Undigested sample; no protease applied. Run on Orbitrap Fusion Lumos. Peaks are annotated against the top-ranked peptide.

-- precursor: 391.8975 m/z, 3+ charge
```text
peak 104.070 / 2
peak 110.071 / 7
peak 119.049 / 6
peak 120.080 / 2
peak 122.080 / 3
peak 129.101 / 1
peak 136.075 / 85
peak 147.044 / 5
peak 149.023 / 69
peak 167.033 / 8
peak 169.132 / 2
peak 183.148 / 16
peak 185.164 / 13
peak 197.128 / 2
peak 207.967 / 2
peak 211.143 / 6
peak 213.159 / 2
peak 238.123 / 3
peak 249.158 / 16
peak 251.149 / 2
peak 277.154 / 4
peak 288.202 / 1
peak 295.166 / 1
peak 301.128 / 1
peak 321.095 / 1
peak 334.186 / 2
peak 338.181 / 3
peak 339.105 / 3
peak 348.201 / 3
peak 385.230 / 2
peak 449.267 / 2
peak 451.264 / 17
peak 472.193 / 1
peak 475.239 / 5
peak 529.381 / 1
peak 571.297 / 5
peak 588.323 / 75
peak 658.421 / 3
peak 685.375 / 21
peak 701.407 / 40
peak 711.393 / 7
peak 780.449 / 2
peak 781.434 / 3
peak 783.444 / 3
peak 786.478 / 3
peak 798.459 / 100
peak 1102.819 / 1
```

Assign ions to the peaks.
- 288.202: y2
- 451.264: y3
- 588.323: y4
- 701.407: y5
- 798.459: y6
- 449.267: y7(2+)
- 277.154: b2
- 571.297: y4-NH3
- 781.434: y6-NH3
- 249.158: a2
- 169.132: internal VP-CO
- 183.148: internal PL-CO
- 185.164: internal LV-CO
- 197.128: internal VP
- 211.143: internal PL
- 213.159: internal LV
- 251.149: internal LH
- 301.128: internal HY
- 348.201: internal PLH
- 110.071: immonium H
- 136.075: immonium Y

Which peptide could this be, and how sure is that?
YLVPLHYRL (confident)

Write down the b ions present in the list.
b2.

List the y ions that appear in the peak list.
y2, y3, y4, y5, y6 and y7.

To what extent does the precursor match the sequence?
Compared with the calculated m/z (391.8975), the error amounts to 0.0 ppm.

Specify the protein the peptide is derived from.
Mitochondrial inner membrane protein Mpv17 (MPV17, P39210, Homo sapiens), residues 147 to 155.